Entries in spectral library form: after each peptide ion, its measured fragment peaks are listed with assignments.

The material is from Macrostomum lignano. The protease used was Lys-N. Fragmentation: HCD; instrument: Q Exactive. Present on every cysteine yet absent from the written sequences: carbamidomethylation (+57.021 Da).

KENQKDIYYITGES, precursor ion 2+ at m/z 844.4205
102.06 (17) <imm E>;
110.07 (94);
129.10 (100);
136.08 (87) <imm Y>;
159.08 (44);
178.05 (20);
187.07 (32);
187.14 (7);
199.11 (20);
200.14 (13);
209.10 (12);
212.10 (13);
215.14 (17);
217.08 (44) <y(2)-H2O>;
227.10 (48);
231.10 (16);
235.09 (14) <y(2)>;
240.13 (13) <b(2)-H2O>;
249.16 (26);
252.11 (36);
274.10 (17) <y(3)-H2O>;
277.15 (16);
288.12 (56) <internal-TGE>;
292.11 (8) <y(3)>;
299.14 (21);
323.15 (24);
327.13 (21);
328.15 (15);
341.15 (9);
346.16 (61);
372.19 (8) <b(3)>;
375.15 (15) <y(4)-H2O>;
393.16 (30) <y(4)>;
401.20 (9) <internal-ITGE>;
436.23 (9);
441.21 (9);
460.20 (16);
496.26 (10);
503.22 (8);
506.25 (7) <y(5)>;
510.29 (18);
510.79 (8);
552.81 (7);
569.28 (7);
577.80 (36);
591.79 (19) <b(9)++>;
597.26 (12);
614.33 (14);
628.34 (14) <b(5)>;
634.34 (18);
648.33 (9) <b(10)++>;
657.35 (8);
668.30 (9);
671.35 (32);
692.34 (9);
743.37 (11) <b(6)>;
856.45 (19) <b(7)>;
906.47 (15);
1019.53 (29);
1090.59 (30);
1182.58 (28) <b(9)>;
1227.65 (13);
1295.66 (24) <b(10)>;
1341.69 (18)
Posterior probability: 90%

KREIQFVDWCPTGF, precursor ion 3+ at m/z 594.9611
101.07 (5) <imm Q>;
102.06 (4) <imm E>;
103.05 (5);
116.02 (5);
116.07 (4);
120.08 (100) <imm F>;
129.10 (7);
130.07 (28);
132.08 (3);
132.10 (3);
133.04 (20) <imm C(cam)>;
135.08 (3);
136.08 (6);
148.06 (3);
153.10 (3);
159.08 (4) <internal-TG>;
159.09 (38) <imm W>;
166.09 (74) <y(1)>;
171.11 (21) <internal-PT-CO>;
177.10 (23);
178.05 (6);
181.10 (10) <internal-PT-H2O>;
187.09 (3);
199.11 (15) <internal-PT>;
204.11 (3);
205.10 (3) <y(2)-H2O>;
219.15 (7) <internal-FV-CO>;
223.11 (38) <y(2)>;
238.12 (7) <internal-PTG-H2O>;
242.15 (3) <internal-IQ>;
247.14 (3) <internal-FV>;
256.13 (4) <internal-PTG>;
258.09 (2) <internal-CP>;
274.12 (7) <internal-DW-CO>;
284.10 (3);
302.11 (8) <internal-DW>;
305.69 (3);
319.68 (3) <b(5)-NH3++>;
324.16 (5) <y(3)>;
334.14 (4);
347.12 (3) <internal-WC>;
359.14 (3) <internal-CPT>;
362.17 (4) <internal-FVD>;
379.22 (3);
387.74 (6);
401.73 (3) <b(6)++>;
403.20 (6) <y(4)-H2O>;
421.21 (13) <y(4)>;
437.27 (6);
451.27 (4) <b(7)++>;
462.15 (4) <internal-DWC>;
508.78 (16) <b(8)++>;
517.29 (4);
587.82 (3);
601.82 (5) <b(9)++>;
610.33 (3);
655.39 (8) <b(5)>;
681.84 (5) <b(10)++>;
774.47 (3) <a(6)>;
802.46 (4) <b(6)>;
901.53 (4) <b(7)>;
1016.55 (12) <b(8)>;
1202.63 (3) <b(9)>;
1271.66 (2)
Posterior probability: 99%

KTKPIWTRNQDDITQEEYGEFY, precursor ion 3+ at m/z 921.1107
101.07 (3) <imm Q>;
102.06 (11) <imm E>;
103.05 (5);
119.05 (2);
120.08 (100) <imm F>;
129.10 (19);
130.05 (2);
136.08 (38) <imm Y>;
159.08 (2) <internal-GE-CO>;
165.05 (8);
169.10 (2);
170.05 (2);
178.05 (3);
182.08 (22) <y(1)>;
183.15 (2);
187.07 (11) <internal-GE>;
209.27 (5);
210.03 (2);
212.10 (2) <internal-TQ-H2O>;
212.14 (3) <b(2)-H2O>;
213.12 (2) <b(2)-NH3>;
221.09 (6) <internal-YG>;
230.11 (4) <internal-TQ>;
230.15 (7) <b(2)>;
231.11 (3);
241.08 (3) <internal-EE-H2O>;
249.12 (3) <internal-EF-CO>;
258.11 (3) <internal-QE>;
259.09 (3) <internal-EE>;
275.10 (2);
277.12 (3) <internal-EF>;
283.14 (2);
300.19 (2);
329.15 (34) <y(2)>;
334.14 (4) <internal-GEF>;
350.13 (9) <internal-EYG>;
358.25 (5) <b(3)>;
359.16 (2) <internal-TQE>;
387.15 (2) <internal-QEE>;
488.20 (2) <internal-TQEE>;
497.20 (4) <y(4)-H2O>;
652.67 (2);
684.88 (2) <b(11)++>;
742.39 (5) <b(12)++>;
798.93 (6) <b(13)++>;
840.45 (3) <b(14)-H2O++>;
849.45 (5) <b(14)++>;
904.48 (2) <b(15)-H2O++>;
904.98 (2) <b(15)-NH3++>;
913.48 (6) <b(15)++>;
969.49 (2) <b(16)-NH3++>;
978.01 (8) <b(16)++>;
1011.50 (2);
1033.52 (2) <b(17)-H2O++>;
1034.02 (4) <b(17)-NH3++>;
1042.53 (15) <b(17)++>;
1115.55 (2) <b(18)-NH3++>;
1124.06 (4) <b(18)++>;
1126.53 (3);
1152.57 (4) <b(19)++>;
1203.59 (2);
1208.09 (2) <b(20)-H2O++>;
1208.58 (4) <b(20)-NH3++>;
1217.09 (10) <b(20)++>
Posterior probability: 99%